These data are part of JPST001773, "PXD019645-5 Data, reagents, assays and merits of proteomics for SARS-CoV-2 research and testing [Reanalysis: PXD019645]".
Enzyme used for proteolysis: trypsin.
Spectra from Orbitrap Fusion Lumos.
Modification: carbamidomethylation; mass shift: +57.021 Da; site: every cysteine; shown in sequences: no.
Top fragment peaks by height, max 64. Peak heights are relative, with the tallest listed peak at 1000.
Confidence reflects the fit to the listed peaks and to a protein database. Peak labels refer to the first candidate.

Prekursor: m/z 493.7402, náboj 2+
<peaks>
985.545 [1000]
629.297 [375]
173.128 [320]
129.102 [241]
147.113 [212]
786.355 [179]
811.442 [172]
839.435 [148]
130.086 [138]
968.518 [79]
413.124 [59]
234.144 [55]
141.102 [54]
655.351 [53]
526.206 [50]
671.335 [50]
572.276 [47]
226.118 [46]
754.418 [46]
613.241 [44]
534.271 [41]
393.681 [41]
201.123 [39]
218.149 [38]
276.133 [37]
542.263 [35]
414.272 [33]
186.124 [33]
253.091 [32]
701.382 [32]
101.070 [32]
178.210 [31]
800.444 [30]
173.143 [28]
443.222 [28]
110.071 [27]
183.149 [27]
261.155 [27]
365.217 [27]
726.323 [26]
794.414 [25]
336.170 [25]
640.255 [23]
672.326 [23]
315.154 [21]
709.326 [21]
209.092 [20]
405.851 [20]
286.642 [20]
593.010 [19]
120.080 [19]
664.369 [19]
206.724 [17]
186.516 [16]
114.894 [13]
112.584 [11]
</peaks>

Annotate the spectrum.
147.113  y1
261.155  y2
534.271  y4
671.335  y5
336.170  y5²⁺
786.355  y6
393.681  y6²⁺
443.222  y7²⁺
201.123  b2
613.241  b5
726.323  b6
129.102  y1-H2O
130.086  y1-NH3
173.128  a2
413.124  internal DHC
526.206  internal DHCL
110.071  imm. H

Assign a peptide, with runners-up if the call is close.
TVDHCLNK [0.99]

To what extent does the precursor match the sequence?
The theoretical m/z is 493.7398, which gives an error of +0.7 ppm.

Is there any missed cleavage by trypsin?
No site was missed.

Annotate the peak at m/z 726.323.
Ion: b6. m/z: 726.323. Corresponds to the first 6 residues (TVDHCL), charge 1+.

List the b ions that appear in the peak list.
b2, b5 and b6.